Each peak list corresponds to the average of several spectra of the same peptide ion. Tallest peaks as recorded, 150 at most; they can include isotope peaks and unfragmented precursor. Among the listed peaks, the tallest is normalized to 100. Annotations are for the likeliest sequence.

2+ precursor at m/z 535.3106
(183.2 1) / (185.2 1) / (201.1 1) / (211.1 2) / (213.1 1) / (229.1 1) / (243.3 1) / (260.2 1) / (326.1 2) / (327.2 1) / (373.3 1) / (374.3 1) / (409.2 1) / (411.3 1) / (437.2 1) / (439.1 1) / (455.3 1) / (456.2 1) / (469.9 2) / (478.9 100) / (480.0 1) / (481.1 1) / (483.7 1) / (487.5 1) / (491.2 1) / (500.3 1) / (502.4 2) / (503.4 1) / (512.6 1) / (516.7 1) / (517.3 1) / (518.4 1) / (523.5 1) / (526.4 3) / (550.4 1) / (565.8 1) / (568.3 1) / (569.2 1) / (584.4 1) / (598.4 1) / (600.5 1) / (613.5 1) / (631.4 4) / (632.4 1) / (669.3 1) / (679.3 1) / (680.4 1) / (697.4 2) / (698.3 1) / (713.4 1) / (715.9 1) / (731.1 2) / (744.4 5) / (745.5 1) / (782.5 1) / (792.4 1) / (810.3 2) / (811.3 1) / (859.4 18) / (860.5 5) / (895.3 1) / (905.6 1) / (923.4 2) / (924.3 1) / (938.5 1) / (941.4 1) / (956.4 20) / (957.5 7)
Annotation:
478.9 y(8)++
502.4 y(4)+
503.4 y(4)+ isotope
526.4 prec-H2O++
631.4 y(5)+
632.4 y(5)+ isotope
744.4 y(6)+
745.5 y(6)+ isotope
810.3 b(7)+
811.3 b(7)+ isotope
859.4 y(7)+
860.5 y(7)+ isotope
956.4 y(8)+
957.5 y(8)+ isotope
Match: IPDLEELLK
Posterior probability: 99%
PTMs: none
Calculated mass: 1068.6067 Da
Share of listed intensity explained: 84%

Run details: organism=Schizosaccharomyces pombe. Frag. method: CID. Fragments were measured at unit resolution, so match them within 0.5 m/z.